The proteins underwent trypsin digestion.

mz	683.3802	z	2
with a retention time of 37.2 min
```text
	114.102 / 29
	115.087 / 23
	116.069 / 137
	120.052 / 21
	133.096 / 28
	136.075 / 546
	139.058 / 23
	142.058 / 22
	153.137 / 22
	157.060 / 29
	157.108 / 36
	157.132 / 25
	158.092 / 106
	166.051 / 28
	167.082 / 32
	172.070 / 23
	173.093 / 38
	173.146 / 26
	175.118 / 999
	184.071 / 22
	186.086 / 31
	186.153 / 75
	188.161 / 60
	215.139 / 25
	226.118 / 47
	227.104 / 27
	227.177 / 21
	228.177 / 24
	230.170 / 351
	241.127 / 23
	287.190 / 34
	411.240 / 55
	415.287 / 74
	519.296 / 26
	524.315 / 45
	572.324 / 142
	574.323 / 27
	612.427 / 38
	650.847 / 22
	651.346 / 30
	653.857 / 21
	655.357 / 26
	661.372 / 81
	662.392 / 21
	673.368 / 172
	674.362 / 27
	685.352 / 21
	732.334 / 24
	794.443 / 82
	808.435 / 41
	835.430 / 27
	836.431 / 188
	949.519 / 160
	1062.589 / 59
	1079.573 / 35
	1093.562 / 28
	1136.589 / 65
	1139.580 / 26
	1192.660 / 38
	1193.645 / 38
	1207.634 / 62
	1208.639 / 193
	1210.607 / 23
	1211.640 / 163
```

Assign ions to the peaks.
136.075 imm Y; 157.108 y1-H2O; 158.092 y1-NH3; 175.118 y1; 230.170 cleaved tag; 287.190 b1; 415.287 a3; 572.324 b4; 655.357 b5-H2O; 673.368 b5; 674.362 prec-H2O²⁺; 794.443 y6; 808.435 a6; 836.431 b6; 949.519 b7; 1062.589 b8; 1079.573 y9

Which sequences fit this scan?
[TMT6plex]-GGVETYLIER
Reliability: 99%

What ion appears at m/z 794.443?
m/z 794.443 is assigned as y6, that is, the last 6 residues (TYLIER), charge 1+.

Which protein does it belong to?
Geranylgeranyl diphosphate reductase (HaLaN_20563, A0A699ZLU8, Haematococcus lacustris), residues 98 to 107.